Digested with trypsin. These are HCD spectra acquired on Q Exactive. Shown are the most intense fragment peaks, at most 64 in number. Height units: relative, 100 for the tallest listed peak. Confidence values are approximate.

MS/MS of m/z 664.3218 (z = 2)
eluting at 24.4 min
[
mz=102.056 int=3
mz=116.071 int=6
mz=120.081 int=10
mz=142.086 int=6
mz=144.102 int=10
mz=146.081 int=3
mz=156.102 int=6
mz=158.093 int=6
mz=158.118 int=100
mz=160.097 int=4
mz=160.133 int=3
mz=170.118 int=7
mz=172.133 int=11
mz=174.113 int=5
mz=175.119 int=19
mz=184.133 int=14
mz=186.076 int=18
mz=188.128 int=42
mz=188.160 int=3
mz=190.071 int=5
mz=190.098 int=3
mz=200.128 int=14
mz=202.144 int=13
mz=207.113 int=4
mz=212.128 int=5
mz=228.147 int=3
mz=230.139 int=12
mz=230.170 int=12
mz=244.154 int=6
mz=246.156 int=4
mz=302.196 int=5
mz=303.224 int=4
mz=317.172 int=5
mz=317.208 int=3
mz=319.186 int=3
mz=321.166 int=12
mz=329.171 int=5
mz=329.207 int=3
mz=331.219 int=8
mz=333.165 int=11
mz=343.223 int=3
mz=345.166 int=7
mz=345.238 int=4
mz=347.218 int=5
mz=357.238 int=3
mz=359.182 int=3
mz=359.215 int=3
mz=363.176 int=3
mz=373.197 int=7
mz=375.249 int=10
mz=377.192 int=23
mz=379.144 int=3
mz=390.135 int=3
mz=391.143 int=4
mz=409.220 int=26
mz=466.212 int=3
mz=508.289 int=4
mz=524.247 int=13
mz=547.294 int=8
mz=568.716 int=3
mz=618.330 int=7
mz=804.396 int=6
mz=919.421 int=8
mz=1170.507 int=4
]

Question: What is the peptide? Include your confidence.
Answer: [+229.1629]-TSEAADDSFR
Match confidence: high

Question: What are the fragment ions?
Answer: 102.056 is imm(E), 120.081 is imm(F), 158.093 is y1-NH3, 175.119 is y1, 230.170 is tag ion, 303.224 is a1, 331.219 is b1, 409.220 is y3, 524.247 is y4, 547.294 is b3, 618.330 is b4, 804.396 is b6, 919.421 is b7

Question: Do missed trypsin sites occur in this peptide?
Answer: There are none.